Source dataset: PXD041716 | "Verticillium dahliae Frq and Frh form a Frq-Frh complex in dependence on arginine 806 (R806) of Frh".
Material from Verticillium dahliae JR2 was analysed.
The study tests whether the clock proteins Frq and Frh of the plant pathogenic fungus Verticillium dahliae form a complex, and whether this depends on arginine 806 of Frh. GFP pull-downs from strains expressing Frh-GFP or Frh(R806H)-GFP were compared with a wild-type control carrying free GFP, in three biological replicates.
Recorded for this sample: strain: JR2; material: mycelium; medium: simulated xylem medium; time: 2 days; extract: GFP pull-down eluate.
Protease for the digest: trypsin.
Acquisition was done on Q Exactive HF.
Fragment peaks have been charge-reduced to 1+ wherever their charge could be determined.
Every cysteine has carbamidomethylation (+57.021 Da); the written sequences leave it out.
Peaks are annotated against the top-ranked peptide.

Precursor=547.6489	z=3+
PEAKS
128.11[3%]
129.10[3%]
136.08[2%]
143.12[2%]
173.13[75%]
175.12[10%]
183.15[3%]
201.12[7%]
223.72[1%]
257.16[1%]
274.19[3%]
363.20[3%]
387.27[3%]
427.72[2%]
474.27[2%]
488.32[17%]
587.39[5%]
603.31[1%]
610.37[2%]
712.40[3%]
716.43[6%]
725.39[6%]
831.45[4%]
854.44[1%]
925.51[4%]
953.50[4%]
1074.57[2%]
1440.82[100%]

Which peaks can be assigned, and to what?
175.12 y1
274.19 y2
387.27 y3
488.32 y4
587.39 y5
716.43 y6
831.45 y7
1074.57 y9
1440.82 y12
201.12 b2
925.51 b8
257.16 y2-NH3
712.40 y12-NH3++
173.13 a2
610.37 int. PIRKD
725.39 int. PIRKDD

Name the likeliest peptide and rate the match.
SIPIRKDDEVTIVR
Est. probability: 99%